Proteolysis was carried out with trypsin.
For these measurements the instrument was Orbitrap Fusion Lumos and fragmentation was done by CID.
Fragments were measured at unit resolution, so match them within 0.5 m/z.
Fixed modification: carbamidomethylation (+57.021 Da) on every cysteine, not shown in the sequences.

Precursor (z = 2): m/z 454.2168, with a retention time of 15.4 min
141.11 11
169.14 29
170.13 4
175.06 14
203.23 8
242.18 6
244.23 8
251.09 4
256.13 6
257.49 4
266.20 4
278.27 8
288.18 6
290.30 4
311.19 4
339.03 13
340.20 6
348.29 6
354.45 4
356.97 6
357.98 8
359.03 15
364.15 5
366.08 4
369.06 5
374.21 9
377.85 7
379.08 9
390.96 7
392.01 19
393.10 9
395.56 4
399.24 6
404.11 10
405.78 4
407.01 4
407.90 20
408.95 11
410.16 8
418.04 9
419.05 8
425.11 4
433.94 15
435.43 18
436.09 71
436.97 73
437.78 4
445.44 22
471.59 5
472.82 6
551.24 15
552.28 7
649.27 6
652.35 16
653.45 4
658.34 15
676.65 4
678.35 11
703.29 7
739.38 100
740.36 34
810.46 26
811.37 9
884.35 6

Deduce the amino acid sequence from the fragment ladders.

With m/z 454.2168 and charge 2+, the precursor has a neutral mass of 906.419 Da.

We read the y series from the C-terminus, starting from water plus a proton (19.018):
y1 175.06: +156.04 = R
y2 290.30: +115.24 = D
y3 404.11: +113.81 = N
y4 551.24: +147.13 = F
y5 652.35: +101.11 = T
y6 739.38: +87.03 = S
y7 810.46: +71.08 = A
Spacing between the final y ion and MH+: 96.97 = P

b ladder (N-terminus first), start = proton (1.007):
b2 169.14: +168.13 = a gap consistent with A + P
b3 256.13: +86.99 = S

Matched to PASTFNDR, 906.420 Da calc.

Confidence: almost certain
Explained peaks: 739.38 (y6+), 740.36 (y6+ isotope), 169.14 (b2+), 810.46 (y7+), 445.44 (precursor-H2O++), 652.35 (y5+), 551.24 (y4+), 175.06 (y1+), 141.11 (a2+), 404.11 (y3+), 811.37 (y7+ isotope), 552.28 (y4+ isotope), 256.13 (b3+), 405.78 (y7++), 290.30 (y2+), 653.45 (y5+ isotope)